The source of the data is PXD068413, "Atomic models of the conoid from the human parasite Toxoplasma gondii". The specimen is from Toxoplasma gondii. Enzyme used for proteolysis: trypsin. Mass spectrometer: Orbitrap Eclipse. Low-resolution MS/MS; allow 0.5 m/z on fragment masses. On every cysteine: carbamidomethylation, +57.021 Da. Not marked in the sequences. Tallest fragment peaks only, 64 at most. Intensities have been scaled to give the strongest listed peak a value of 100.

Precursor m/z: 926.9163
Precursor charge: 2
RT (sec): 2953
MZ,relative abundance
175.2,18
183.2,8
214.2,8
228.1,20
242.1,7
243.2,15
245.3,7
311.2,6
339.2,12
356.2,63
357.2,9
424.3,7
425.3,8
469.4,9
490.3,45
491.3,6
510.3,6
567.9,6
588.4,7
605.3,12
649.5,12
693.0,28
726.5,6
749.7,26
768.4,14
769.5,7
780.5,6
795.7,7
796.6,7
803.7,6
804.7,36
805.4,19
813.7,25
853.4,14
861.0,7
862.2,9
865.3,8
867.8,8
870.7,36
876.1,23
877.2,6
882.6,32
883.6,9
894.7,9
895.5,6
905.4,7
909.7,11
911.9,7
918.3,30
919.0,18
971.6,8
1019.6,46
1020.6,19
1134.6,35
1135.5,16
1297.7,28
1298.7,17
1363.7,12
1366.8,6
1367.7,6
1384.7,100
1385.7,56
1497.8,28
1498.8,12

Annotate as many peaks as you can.
- y1, 175.2
- y3, 490.3
- y4, 605.3
- y5, 768.4
- y6, 882.6
- y7, 1019.6
- y7^2, 510.3
- y8, 1134.6
- y8^2, 567.9
- y9, 1297.7
- y9^2, 649.5
- y10, 1384.7
- y10^2, 693.0
- y11, 1497.8
- y11^2, 749.7
- y12^2, 813.7
- y13^2, 870.7
- b2, 228.1
- b3, 356.2
- b4, 469.4
- b8, 971.6
- b11, 1363.7
- y4-17, 588.4
- y10-18, 1366.8
- y10-17, 1367.7
- y12-18^2, 804.7
- b3-17, 339.2
- prec-18^2, 918.3
- b3 13C, 357.2
- y3 13C, 491.3
- y5 13C, 769.5
- y6 13C, 883.6
- y7 13C, 1020.6
- y8 13C, 1135.5
- y9 13C, 1298.7
- y10 13C, 1385.7
- y11 13C, 1498.8

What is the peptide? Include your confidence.
LNQISYDHNYDWER 99%